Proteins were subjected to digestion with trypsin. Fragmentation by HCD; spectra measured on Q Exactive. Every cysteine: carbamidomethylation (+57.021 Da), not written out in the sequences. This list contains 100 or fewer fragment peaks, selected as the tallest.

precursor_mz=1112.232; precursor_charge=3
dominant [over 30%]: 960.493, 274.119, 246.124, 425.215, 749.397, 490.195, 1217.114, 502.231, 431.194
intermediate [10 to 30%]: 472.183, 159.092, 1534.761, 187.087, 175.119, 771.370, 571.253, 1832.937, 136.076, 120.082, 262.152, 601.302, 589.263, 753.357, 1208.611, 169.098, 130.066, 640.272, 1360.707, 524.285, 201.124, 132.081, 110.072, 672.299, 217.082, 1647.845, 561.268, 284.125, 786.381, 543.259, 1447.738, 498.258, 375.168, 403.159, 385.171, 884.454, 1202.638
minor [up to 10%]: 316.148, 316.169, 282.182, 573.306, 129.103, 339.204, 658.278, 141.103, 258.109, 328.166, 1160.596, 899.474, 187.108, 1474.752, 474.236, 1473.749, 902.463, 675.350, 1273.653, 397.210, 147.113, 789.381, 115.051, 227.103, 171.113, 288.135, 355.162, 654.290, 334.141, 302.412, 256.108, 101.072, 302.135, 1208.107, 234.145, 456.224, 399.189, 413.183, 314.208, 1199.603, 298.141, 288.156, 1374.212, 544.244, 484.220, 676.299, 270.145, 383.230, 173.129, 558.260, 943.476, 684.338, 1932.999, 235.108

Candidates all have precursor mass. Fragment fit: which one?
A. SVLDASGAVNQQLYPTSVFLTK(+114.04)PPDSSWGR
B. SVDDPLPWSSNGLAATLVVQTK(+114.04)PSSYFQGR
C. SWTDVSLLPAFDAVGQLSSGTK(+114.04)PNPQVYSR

C, SWTDVSLLPAFDAVGQLSSGTK(+114.04)PNPQVYSR.

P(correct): 99%
Fragment ions: 175.12 = y1, 262.15 = y2, 425.22 = y3, 524.29 = y4, 749.40 = y6, 960.49 = y8, 1202.64 = y9, 1360.71 = y11, 1447.74 = y12, 1534.76 = y13, 1647.85 = y14, 1832.94 = y16, 1217.11 = y22^2, 1273.65 = y23^2, 274.12 = b2, 375.17 = b3, 490.20 = b4, 589.26 = b5, 676.30 = b6, 789.38 = b7, 902.46 = b8, 1208.11 = y22-H2O^2, 1208.61 = y22-NH3^2, 256.11 = b2-H2O, 472.18 = b4-H2O, 571.25 = b5-H2O, 771.37 = b7-H2O, 884.45 = b8-H2O, 1199.60 = b11-H2O, 246.12 = a2, 561.27 = a5, 141.10 = int(PA-CO), 169.10 = int(PA), 171.11 = int(AV), 173.13 = int(SL-CO), 187.11 = int(VS), 201.12 = int(SL), 217.08 = int(TD), 270.15 = int(LSS-H2O), 282.18 = int(LPA), 284.13 = int(DVS-H2O), 288.14 = int(WT), 288.16 = int(LSS), 302.14 = int(DVS), 314.21 = int(SLL), 316.17 = int(PAF), 334.14 = int(AFD), 431.19 = int(PAFD), 502.23 = int(WTDV), 601.30 = int(PAFDAV), 101.07 = immonium Q, 120.08 = immonium F, 136.08 = immonium Y, 159.09 = immonium W